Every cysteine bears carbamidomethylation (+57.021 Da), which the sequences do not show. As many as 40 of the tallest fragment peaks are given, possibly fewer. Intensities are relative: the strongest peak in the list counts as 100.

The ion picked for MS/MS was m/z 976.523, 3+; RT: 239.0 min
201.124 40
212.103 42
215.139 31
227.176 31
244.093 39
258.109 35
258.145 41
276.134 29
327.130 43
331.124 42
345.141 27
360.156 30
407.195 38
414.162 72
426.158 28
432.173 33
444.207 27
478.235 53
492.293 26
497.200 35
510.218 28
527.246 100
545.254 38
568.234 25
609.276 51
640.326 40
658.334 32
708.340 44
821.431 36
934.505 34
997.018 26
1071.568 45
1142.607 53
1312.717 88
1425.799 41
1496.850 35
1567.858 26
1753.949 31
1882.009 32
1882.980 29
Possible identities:
- LSDQTILFQGAGEAALGIAHLIVMAMEK, firm
Mods: none; Elemental formula: C130H215N33O39S2; Source protein: Malic enzyme (ME1, A0ABI7X4M8); Location: 304-331; Order taken from the database: L1-S2, D3-Q4, L7-Q9, G10-A11, G12-E13, G17-I18, M26-K28
Annotation:
201.124 40 b2
212.103 42 none
215.139 31 int TI
227.176 31 int IL
244.093 39 int DQ
258.109 35 int AGE
258.145 41 y2-H2O
276.134 29 int FQ
327.130 43 int DQT-H2O
331.124 42 int SDQ
345.141 27 int DQT
360.156 30 none
407.195 38 y3
414.162 72 none
426.158 28 none
432.173 33 int SDQT
444.207 27 b4
478.235 53 y4
492.293 26 none
497.200 35 none
510.218 28 none
527.246 100 b5-H2O
545.254 38 b5
568.234 25 none
609.276 51 y5
640.326 40 b6-H2O
658.334 32 b6
708.340 44 y6
821.431 36 y7
934.505 34 y8
997.018 26 y20-NH3^2
1071.568 45 y9
1142.607 53 y10
1312.717 88 y12
1425.799 41 y13
1496.850 35 y14
1567.858 26 y15
1753.949 31 y17
1882.009 32 y19
1882.980 29 none

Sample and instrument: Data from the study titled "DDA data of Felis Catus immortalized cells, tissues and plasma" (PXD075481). The sample is from Felis catus. Recorded for this sample: material: brain tissue; health: healthy. For digestion, trypsin was used. Run on Q Exactive HF, fragmented with HCD.